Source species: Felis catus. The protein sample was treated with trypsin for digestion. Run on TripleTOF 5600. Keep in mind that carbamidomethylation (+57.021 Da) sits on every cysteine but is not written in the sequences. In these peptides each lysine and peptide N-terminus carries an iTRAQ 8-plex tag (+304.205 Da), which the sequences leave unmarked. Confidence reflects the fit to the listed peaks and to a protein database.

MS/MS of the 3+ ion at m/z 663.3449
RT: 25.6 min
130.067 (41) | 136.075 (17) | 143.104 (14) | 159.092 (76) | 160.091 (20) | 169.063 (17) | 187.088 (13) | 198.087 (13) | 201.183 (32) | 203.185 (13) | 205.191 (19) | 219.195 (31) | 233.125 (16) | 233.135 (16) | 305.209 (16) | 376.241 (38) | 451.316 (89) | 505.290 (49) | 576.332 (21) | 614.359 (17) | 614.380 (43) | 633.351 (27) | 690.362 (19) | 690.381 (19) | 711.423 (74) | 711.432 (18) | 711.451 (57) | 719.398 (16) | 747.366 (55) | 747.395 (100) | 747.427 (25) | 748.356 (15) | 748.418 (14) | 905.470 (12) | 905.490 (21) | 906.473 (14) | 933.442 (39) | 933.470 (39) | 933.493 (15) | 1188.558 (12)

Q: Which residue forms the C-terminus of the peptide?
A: Lysine, K.

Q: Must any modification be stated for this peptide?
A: Negative.

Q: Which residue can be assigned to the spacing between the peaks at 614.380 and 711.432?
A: Gap: 97.052 | Match: proline (P) | Residue mass: 97.053

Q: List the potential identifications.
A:
1. AEAGGGWEGSAPYK - high, 99%

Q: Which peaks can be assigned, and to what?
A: y1 = 451.316 | y2 = 614.380 | y3 = 711.432 | b2 = 505.290 | b3 = 576.332 | b4 = 633.351 | b5 = 690.381 | b6 = 747.395 | b7 = 933.470 | b10-H2O = 1188.558 | a6 = 719.398 | a7 = 905.470 | imm. Y = 136.075 | imm. W = 159.092 | tag ion = 305.209

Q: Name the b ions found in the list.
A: b2, b3, b4, b5, b6 and b7.

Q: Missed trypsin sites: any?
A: Missed cleavages: none.

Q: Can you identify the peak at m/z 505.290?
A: It is b2 at m/z 505.290: the first 2 residues (AE), charge 1+.